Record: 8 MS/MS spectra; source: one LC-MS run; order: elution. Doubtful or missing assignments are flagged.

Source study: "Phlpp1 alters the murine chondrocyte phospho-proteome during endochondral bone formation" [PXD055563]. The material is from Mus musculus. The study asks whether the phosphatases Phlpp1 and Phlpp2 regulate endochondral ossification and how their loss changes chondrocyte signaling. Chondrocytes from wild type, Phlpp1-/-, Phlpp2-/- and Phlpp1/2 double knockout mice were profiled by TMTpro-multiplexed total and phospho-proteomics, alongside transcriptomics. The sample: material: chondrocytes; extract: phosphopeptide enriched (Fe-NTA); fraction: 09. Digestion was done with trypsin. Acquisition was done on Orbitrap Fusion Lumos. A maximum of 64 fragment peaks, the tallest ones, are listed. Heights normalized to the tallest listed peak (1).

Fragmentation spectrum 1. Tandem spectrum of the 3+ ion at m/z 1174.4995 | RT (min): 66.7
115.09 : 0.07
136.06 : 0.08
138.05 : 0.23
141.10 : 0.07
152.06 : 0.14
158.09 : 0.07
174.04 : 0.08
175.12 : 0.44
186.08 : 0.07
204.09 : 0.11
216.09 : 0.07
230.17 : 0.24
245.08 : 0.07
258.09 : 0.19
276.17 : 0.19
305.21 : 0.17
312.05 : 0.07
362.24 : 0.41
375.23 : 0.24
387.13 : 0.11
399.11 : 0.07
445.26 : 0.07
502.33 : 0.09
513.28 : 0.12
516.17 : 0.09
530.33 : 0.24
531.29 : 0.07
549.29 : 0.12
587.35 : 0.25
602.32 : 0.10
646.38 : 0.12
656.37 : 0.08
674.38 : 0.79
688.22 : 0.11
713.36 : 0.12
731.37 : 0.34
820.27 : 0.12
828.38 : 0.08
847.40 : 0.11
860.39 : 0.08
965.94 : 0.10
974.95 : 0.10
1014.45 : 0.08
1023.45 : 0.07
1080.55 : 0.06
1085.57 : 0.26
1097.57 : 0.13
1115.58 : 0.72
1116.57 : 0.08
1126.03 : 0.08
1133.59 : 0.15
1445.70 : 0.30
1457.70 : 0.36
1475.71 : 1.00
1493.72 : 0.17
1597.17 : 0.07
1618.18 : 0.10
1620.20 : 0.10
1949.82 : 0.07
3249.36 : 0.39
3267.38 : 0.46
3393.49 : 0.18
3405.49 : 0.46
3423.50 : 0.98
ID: [TMTpro]-GPAGSPC[Carbamidomethyl]EEGDDVEEDGTSDLRDEASS[Phospho]VTR - weak, 60%; or [TMTpro]-GPAGSPC[Carbamidomethyl]EEGDDVEEDGTSDLRDEAS[Phospho]SVTR - very weak, 25%; or anything else - very weak, 15%
The fragments leave the site open.
Protein: Zinc finger CCCH domain-containing protein 18 (Zc3h18, Q0P678); Observed mass: 3520.477 Da
Peak annotations under the best match: 1475.71 = y14-H3PO4, 674.38 = b5, 1115.58 = y10-H3PO4, 175.12 = y1, 362.24 = b1, 731.37 = y7-H3PO4, 587.35 = b4, 375.23 = y3, 530.33 = b3, 276.17 = y2, 258.09 = PC[Carbamidomethyl] internal, 305.21 = tag ion, 646.38 = a5, 387.13 = PC[Carbamidomethyl]E internal, 688.22 = PC[Carbamidomethyl]EEGD internal, 602.32 = y6-H3PO4, 516.17 = PC[Carbamidomethyl]EE internal, 502.33 = a3, 656.37 = b5-H2O, 860.39 = y16-H3PO4²⁺, 245.08 = ED internal, 531.29 = y5-H3PO4, 158.09 = y1-NH3

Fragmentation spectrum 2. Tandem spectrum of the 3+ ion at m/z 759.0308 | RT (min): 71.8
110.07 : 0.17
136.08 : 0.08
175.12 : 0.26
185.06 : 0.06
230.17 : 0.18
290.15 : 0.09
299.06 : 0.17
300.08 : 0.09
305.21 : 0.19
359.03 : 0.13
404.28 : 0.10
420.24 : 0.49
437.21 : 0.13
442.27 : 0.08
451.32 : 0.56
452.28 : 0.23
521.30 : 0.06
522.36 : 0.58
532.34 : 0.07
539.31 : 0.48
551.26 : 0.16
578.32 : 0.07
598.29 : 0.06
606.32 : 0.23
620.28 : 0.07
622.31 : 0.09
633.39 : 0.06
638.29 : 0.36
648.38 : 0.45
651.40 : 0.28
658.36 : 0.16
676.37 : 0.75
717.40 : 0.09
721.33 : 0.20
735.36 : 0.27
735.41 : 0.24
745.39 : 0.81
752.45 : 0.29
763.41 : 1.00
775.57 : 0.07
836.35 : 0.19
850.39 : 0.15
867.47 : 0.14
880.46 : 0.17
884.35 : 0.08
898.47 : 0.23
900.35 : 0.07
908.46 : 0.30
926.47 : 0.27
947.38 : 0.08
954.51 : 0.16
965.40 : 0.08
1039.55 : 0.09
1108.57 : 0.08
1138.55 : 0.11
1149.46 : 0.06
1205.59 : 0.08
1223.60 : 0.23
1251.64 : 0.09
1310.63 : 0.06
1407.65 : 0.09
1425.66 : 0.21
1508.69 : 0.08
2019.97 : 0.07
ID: [TMTpro]-FSHSYLS[Phospho]DSDTEAK[TMTpro] - very strong, 98%
Theoretical neutral mass: 2274.0703 Da; Protein: Unconventional myosin-XVIIIa (Myo18a, Q9JMH9); Observed mass: 2274.071 Da
Peak annotations: 763.41 = b4, 745.39 = b4-H2O, 676.37 = b3, 522.36 = y2, 451.32 = y1, 539.31 = b2, 648.38 = a3, 908.46 = b5-H2O, 752.45 = y4, 651.40 = y3, 926.47 = b5, 735.41 = a4, 452.28 = b1, 898.47 = a5, 1223.60 = b8-H3PO4, 1425.66 = b10-H3PO4, 305.21 = tag ion, 110.07 = imm(H), 954.51 = y6, 658.36 = b3-H2O, 867.47 = y5, 1138.55 = y8-H3PO4, 1251.64 = y9-H3PO4, 1039.55 = b6, 1108.57 = b7-H3PO4, 136.08 = imm(Y), 521.30 = b2-H2O, 633.39 = y3-H2O, 1310.63 = b9-H3PO4

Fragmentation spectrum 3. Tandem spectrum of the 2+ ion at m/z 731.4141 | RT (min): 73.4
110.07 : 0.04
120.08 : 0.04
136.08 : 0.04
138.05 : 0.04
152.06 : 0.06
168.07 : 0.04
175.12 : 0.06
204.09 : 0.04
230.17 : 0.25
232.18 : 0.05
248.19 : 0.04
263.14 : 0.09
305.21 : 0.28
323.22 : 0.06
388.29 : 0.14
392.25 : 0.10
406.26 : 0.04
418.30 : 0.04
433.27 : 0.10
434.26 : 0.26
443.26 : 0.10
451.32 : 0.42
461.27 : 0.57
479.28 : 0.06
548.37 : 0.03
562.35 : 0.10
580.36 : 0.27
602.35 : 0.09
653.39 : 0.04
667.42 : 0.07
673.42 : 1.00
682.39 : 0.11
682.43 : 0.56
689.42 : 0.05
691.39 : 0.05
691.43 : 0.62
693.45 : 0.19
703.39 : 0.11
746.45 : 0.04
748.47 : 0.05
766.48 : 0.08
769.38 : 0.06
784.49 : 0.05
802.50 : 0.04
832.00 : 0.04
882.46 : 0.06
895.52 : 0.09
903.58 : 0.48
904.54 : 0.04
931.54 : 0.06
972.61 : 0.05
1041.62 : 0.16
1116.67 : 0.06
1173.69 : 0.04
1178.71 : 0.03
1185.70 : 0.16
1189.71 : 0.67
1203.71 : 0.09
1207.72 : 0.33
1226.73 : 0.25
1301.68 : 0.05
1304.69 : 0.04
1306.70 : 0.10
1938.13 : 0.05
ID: [TMTpro]-SS[Phospho]PLIEK[TMTpro] - very strong, 99%
Theoretical neutral mass: 1460.8137 Da; Protein: CapZ-interacting protein (Rcsd1, Q3UZA1); Observed mass: 1460.814 Da
Peak annotations: 461.27 = b2-H3PO4, 682.43 = precursor-H3PO4²⁺, 903.58 = y5, 451.32 = y1, 305.21 = tag ion, 580.36 = y2, 693.45 = y3, 392.25 = b1, 562.35 = y2-H2O, 882.46 = b5, 769.38 = b4, 972.61 = y6-H3PO4, 784.49 = b5-H3PO4

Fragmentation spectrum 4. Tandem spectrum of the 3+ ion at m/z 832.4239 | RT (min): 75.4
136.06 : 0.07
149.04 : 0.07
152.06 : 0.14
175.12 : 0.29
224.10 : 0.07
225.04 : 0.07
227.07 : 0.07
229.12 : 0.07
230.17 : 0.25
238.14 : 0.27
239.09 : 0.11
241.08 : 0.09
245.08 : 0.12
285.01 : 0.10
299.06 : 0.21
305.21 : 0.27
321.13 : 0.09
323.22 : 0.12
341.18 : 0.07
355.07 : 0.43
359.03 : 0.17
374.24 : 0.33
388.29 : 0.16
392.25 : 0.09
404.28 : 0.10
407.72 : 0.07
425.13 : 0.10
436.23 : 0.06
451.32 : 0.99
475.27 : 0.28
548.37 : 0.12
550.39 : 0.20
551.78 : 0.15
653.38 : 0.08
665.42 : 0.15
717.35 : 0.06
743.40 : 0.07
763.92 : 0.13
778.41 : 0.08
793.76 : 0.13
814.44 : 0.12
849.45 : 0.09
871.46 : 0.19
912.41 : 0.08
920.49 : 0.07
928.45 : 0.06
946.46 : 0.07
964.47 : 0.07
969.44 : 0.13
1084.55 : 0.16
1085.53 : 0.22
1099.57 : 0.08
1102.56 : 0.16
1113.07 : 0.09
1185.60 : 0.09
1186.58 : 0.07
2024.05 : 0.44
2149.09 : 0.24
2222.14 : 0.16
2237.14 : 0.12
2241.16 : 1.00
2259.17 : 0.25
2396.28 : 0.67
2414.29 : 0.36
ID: [TMTpro]-S[Phospho]PSGGAAGPLLTPSQSLDGSRR - weak, 60%; or [TMTpro]-SPS[Phospho]GGAAGPLLTPSQSLDGSRR - very weak, 30%
The fragments leave the site open.
Protein: BTB/POZ domain-containing protein KCTD12 (Kctd12, Q6WVG3); Observed mass: 2494.250 Da
Peak annotations under the best match: 2024.05 = y21, 175.12 = y1, 475.27 = y4, 238.14 = y4²⁺, 305.21 = tag ion, 1085.53 = y10-NH3, 871.46 = b8-H3PO4, 1102.56 = y10, 1084.55 = y10-H2O, 551.78 = y10²⁺, 763.92 = y14²⁺, 969.44 = b8, 814.44 = b7-H3PO4, 1185.60 = y11-H2O, 912.41 = b7, 743.40 = b6-H3PO4, 1186.58 = y11-NH3, 920.49 = y19²⁺

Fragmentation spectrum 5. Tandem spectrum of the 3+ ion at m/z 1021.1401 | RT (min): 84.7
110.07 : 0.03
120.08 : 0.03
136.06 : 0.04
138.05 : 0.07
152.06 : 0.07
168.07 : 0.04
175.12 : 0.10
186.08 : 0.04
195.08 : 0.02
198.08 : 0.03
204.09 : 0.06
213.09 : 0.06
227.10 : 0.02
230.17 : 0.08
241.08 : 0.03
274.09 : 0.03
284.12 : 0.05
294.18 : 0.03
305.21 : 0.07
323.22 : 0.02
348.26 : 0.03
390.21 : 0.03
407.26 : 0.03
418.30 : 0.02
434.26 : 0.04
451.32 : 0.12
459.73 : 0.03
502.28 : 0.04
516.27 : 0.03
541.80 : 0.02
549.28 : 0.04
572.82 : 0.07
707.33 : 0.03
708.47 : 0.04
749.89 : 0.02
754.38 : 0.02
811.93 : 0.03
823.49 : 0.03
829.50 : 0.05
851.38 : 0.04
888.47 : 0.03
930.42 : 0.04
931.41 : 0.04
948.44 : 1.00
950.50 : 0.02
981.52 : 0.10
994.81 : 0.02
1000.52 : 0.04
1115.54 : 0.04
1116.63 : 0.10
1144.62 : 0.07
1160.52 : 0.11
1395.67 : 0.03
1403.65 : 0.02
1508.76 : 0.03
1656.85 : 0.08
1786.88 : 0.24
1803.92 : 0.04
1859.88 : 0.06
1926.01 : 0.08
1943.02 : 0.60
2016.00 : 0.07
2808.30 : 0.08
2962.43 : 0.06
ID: [TMTpro]-EDSRGS[Phospho]LIPEGATGFPDPGSTSENTR - weak, 60%; or [TMTpro]-EDS[Phospho]RGSLIPEGATGFPDPGSTSENTR - very weak, 35%
The fragments leave the site open.
Protein: Dedicator of cytokinesis protein 11 (Dock11, A2AF47); Observed mass: 3060.398 Da
Peak annotations under the best match: 948.44 = y9, 1160.52 = y11, 175.12 = y1, 1656.85 = b14-H3PO4, 305.21 = tag ion, 572.82 = b8-H3PO4²⁺, 1144.62 = b8-H3PO4, 2016.00 = b17-H3PO4, 213.09 = PD internal, 284.12 = PEG internal, 1803.92 = b15-H3PO4, 434.26 = b1, 931.41 = y9-NH3, 930.42 = y9-H2O, 851.38 = y8, 549.28 = b2, 120.08 = imm(F), 516.27 = b7-H3PO4²⁺, 459.73 = b6-H3PO4²⁺, 390.21 = y3, 707.33 = y6, 227.10 = PE internal, 749.89 = b12-H3PO4²⁺

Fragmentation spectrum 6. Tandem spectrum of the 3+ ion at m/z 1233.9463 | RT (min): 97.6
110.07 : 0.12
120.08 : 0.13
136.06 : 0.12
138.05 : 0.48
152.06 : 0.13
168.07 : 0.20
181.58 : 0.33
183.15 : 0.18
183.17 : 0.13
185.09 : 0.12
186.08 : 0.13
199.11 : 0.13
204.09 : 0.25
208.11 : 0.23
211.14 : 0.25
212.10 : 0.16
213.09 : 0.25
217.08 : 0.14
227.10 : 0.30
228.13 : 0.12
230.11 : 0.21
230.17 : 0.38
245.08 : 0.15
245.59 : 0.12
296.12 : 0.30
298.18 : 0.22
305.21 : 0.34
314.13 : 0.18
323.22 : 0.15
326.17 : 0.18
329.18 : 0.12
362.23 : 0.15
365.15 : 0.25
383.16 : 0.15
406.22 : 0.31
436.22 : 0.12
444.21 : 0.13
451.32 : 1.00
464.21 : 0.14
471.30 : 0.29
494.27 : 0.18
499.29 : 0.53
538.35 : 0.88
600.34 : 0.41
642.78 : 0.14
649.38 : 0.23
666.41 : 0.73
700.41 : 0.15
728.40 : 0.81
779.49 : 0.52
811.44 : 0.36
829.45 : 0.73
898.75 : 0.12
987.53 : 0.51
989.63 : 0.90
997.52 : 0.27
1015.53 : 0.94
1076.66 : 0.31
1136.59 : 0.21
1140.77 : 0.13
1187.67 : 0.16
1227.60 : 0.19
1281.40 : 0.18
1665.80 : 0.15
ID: [TMTpro]-GHTQTWPDTSS[Phospho]PEVMQTQVESPLLQSK[TMTpro] - weak, 60%; or [TMTpro]-GHTQTWPDTS[Phospho]SPEVMQTQVESPLLQSK[TMTpro] - very weak, 15%; or [TMTpro]-GHTQTWPDTSSPEVMQTQVES[Phospho]PLLQSK[TMTpro] - very weak, 10%; or [TMTpro]-GHTQTWPDTSSPEVMQT[Phospho]QVESPLLQSK[TMTpro] - very weak, 5%
The fragments leave the site open.
Protein: Serine/arginine repetitive matrix protein 2 (Srrm2, Q8BTI8); Observed mass: 3698.817 Da
Peak annotations under the best match: 451.32 = y1, 1015.53 = b6, 989.63 = y6, 538.35 = y2, 728.40 = b4, 666.41 = y3, 829.45 = b5, 499.29 = b2, 779.49 = y4, 987.53 = a6, 600.34 = b3, 811.44 = b5-H2O, 305.21 = tag ion, 406.22 = b5-H2O²⁺, 1076.66 = y7, 227.10 = PE internal, 296.12 = PDT-H2O internal, 471.30 = a2, 997.52 = b6-H2O, 211.14 = PL internal, 213.09 = PD internal, 649.38 = y3-NH3, 298.18 = SPL internal, 230.11 = TQ internal, 1227.60 = b8, 326.17 = PEV internal, 314.13 = PDT internal, 183.15 = PL-CO internal, 212.10 = TQ-H2O internal, 700.41 = a4, 362.23 = b1, 217.08 = DT internal, 444.21 = QVES internal, 199.11 = PE-CO internal, 185.09 = SP internal, 329.18 = TQV internal, 228.13 = QV internal, 110.07 = imm(H)

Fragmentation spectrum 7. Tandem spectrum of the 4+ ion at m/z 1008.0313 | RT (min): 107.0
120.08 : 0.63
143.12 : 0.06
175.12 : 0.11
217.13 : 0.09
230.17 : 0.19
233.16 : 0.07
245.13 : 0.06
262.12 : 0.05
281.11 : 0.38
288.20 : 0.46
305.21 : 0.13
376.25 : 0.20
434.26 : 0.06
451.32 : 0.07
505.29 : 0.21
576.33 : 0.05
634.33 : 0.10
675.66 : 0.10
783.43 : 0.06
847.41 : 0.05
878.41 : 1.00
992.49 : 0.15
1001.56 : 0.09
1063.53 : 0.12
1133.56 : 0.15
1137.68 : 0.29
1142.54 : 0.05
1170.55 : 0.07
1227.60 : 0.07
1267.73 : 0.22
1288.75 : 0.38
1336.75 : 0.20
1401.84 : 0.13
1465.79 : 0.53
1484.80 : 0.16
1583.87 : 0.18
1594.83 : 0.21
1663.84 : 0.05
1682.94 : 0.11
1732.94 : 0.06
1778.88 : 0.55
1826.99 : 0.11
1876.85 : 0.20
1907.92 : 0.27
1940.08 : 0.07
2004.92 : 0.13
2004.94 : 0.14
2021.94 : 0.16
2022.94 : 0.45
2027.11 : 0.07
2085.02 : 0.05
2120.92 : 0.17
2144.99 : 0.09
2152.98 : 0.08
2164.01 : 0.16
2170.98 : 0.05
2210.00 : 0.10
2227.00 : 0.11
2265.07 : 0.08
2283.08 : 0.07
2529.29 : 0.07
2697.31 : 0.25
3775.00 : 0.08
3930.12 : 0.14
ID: [TMTpro]-EVS[Phospho]SRPSTPGLSVVSGISATSEDIPNK[TMTpro]IEDLR - very weak, 30%; or [TMTpro]-EVSS[Phospho]RPSTPGLSVVSGISATSEDIPNK[TMTpro]IEDLR - very weak, 25%; or [TMTpro]-EVSSRPST[Phospho]PGLSVVSGISATSEDIPNK[TMTpro]IEDLR - very weak, 15%; or [TMTpro]-EVSSRPS[Phospho]TPGLSVVSGISATSEDIPNK[TMTpro]IEDLR - very weak, 10%; or anything else - very weak, 20%
The fragments leave the site open.
Protein: GTPase-activating protein and VPS9 domain-containing protein 1 (Gapvd1, Q6PAR5); Observed mass: 4028.096 Da
Peak annotations under the best match: 288.20 = y2, 1288.75 = y8, 1583.87 = b13-H3PO4, 1484.80 = b12-H3PO4, 305.21 = tag ion, 1401.84 = y9, 175.12 = y1, 1826.99 = b16-H3PO4, 1682.94 = b14-H3PO4, 1001.56 = PNK[TMTpro]IED internal, 2027.11 = b18-H3PO4, 1940.08 = b17-H3PO4, 783.43 = y19³⁺, 434.26 = b1, 1732.94 = y12, 1663.84 = b13-H2O

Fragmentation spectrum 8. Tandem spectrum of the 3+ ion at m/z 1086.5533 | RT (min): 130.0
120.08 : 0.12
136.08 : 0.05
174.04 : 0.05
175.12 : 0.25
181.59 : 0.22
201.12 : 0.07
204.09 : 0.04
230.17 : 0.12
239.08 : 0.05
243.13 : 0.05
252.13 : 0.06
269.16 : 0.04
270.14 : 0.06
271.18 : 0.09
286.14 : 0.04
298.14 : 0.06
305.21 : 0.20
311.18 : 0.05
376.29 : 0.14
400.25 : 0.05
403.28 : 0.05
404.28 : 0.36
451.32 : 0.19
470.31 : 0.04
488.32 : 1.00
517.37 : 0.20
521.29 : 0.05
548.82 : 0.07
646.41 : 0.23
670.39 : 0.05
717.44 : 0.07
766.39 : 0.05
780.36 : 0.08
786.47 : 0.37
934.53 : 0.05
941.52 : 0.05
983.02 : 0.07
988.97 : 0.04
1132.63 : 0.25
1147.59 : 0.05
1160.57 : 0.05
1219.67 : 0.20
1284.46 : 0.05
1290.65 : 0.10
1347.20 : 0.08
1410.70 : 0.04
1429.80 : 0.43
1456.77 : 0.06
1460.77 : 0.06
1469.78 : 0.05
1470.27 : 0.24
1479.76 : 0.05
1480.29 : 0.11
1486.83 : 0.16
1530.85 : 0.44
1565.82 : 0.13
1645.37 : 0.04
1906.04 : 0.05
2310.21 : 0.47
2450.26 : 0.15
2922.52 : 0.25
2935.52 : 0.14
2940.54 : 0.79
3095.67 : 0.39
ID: [TMTpro]-VLEAS[Phospho]PGRPSSM[Oxidation]DTPLSPTAFIDSILR - very strong, 98%
Theoretical neutral mass: 3256.6375 Da; Protein: Heat shock factor protein 1 (Hsf1, P38532); Observed mass: 3256.638 Da
Peak annotations: 488.32 = y4, 2310.21 = y22-CH4SO, 1530.85 = y14, 1429.80 = y13, 786.47 = b5-H3PO4, 404.28 = b1, 1132.63 = y10, 175.12 = y1, 646.41 = b3, 305.21 = tag ion, 517.37 = b2, 1219.67 = y11, 376.29 = a1, 120.08 = imm(F), 271.18 = y2-NH3, 717.44 = b4, 548.82 = b8-H3PO4²⁺, 201.12 = LS internal, 252.13 = PTA-H2O internal, 270.14 = PTA internal, 934.53 = y8, 311.18 = PGR internal, 243.13 = LE internal, 470.31 = y4-H2O, 286.14 = SPT internal